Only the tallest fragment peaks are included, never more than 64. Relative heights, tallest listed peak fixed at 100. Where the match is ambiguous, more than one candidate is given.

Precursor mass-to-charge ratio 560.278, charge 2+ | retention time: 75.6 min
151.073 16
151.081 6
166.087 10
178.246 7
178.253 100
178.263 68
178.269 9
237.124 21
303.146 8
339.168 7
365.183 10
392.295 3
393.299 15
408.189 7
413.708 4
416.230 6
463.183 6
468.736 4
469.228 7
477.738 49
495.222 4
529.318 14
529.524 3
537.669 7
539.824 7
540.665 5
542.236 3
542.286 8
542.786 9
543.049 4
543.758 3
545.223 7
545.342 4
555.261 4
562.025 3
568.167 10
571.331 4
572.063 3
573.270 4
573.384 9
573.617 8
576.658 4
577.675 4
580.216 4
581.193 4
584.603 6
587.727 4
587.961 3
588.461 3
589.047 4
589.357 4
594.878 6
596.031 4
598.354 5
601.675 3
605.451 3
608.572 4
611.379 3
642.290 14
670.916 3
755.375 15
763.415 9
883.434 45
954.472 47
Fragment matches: 166.087 -> y1 +F; 237.124 -> y2 +A; 365.183 -> y3 +Q; 495.222 -> b4; 642.290 -> b5 +F; 755.375 -> b6 +L; 883.434 -> b7 +Q; 954.472 -> b8 +A; 477.738 -> b8^2; 468.736 -> b8-H2O^2; 469.228 -> b8-NH3^2
Sequence: DHELFLQAF (99%)
Modified residues: none
Calculated mass: 1118.5397 Da
Explained intensity: 33%

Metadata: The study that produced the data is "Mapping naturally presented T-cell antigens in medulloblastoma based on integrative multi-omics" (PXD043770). Biological source: Homo sapiens. Recorded for this sample: material: brain tumor tissue; clinical group: medulloblastoma; extract: HLA class I immunoprecipitation (W6/32). Peptides analyzed as is, no protease digest. Instrument: Orbitrap Fusion Lumos, CID.